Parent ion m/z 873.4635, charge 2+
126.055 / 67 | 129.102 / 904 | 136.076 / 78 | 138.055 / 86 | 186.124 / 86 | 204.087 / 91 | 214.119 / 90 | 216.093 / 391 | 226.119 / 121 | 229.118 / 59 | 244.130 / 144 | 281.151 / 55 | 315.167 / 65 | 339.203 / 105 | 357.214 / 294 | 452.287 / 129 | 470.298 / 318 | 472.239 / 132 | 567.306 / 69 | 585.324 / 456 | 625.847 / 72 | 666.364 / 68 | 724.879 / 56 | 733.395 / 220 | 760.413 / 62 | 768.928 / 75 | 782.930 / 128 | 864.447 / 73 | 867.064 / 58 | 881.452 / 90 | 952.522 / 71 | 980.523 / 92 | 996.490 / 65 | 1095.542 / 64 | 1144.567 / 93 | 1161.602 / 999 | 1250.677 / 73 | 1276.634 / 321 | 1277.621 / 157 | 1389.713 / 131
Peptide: LDKIDPANRQVTNVY
Posterior probability: 0.99
PTMs: none; Calculated mass: 1744.9108 Da; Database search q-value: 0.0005
Labelled peaks: 136.08: immonium Y, 186.12: int NV-CO, 214.12: int NV, 229.12: b(2), 244.13: int DK, 281.15: y(2), 315.17: int VTN, 339.20: b(3)-H2O, 357.21: b(3), 452.29: b(4)-H2O, 470.30: b(4), 472.24: int DKID, 585.32: b(5), 625.85: b(11)++, 666.36: int PANRQV, 724.88: b(13)-NH3++, 733.40: b(13)++, 782.93: b(14)++, 1144.57: y(10)-NH3, 1161.60: y(10), 1250.68: b(11), 1276.63: y(11), 1389.71: y(12)

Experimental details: The sample comes from Hermetia illucens. Sample details: material: whole larvae; time: fifth-instar larvae, 24 h after challenge; treatment: untreated control; extract: 8 M urea lysate, ultrafiltration filtrate (peptides). Measurement was carried out with no protease digestion. Run on Q Exactive HF-X, fragmented with HCD.